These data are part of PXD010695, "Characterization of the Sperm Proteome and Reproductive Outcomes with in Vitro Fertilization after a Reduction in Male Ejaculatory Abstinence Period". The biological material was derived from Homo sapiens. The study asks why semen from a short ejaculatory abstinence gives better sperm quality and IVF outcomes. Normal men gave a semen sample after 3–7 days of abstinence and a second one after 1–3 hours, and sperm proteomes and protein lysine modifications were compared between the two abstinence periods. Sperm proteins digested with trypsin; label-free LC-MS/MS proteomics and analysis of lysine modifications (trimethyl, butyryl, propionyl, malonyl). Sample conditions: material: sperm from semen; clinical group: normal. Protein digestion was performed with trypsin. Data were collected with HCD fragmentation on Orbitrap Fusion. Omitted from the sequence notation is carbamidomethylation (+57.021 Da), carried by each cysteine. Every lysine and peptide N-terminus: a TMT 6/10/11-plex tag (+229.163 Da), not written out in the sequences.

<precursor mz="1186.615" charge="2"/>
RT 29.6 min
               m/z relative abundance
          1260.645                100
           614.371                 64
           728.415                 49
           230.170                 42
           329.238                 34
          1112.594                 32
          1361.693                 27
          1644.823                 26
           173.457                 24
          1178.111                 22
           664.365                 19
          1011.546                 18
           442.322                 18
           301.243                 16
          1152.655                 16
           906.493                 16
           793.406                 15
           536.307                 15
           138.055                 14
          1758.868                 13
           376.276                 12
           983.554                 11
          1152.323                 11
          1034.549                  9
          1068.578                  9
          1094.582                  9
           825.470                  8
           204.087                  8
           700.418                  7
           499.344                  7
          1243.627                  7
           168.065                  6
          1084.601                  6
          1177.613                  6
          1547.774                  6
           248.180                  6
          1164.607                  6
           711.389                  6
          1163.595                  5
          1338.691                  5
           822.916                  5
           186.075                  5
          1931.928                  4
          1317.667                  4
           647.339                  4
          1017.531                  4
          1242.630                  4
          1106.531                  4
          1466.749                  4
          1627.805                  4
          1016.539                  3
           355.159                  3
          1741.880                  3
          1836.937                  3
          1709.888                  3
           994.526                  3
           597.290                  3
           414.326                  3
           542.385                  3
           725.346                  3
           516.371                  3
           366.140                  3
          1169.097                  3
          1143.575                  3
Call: VIGDNPWTPEQLEQCK
Estimated probability: 99%
Other possibilities: n/a
Modifications: only the fixed ones
Molecular formula: C99[13C]8H168N24[15N]2O32S
Monoisotopic mass: 2371.2248 Da
Share of listed intensity explained: 84%
Cleavages seen: 15 of 15
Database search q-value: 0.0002
Species: Homo sapiens
Interpreted peaks:
230.170: tag ion
301.243: a1
329.238: b1
355.159: internal PEQ
376.276: y1
414.326: a2
442.322: b2
499.344: b3
536.307: y2
597.290: internal PEQLE
614.371: b4
647.339: y3-17
664.365: y3
700.418: a5
711.389: b5-17
725.346: internal PEQLEQ
728.415: b5
793.406: y4
822.916: y11^2
825.470: b6
906.493: y5
983.554: a7
994.526: b7-17
1011.546: b7
1016.539: y6-18
1017.531: y6-17
1034.549: y6
1084.601: a8
1094.582: b8-18
1112.594: b8
1163.595: y7
1164.607: y7+i
1177.613: precursor-18^2
1178.111: precursor-17^2
1242.630: y8-18
1243.627: y8-17
1260.645: y8
1338.691: b10
1361.693: y9
1466.749: b11
1547.774: y10
1627.805: y11-17
1644.823: y11
1758.868: y12
1836.937: b14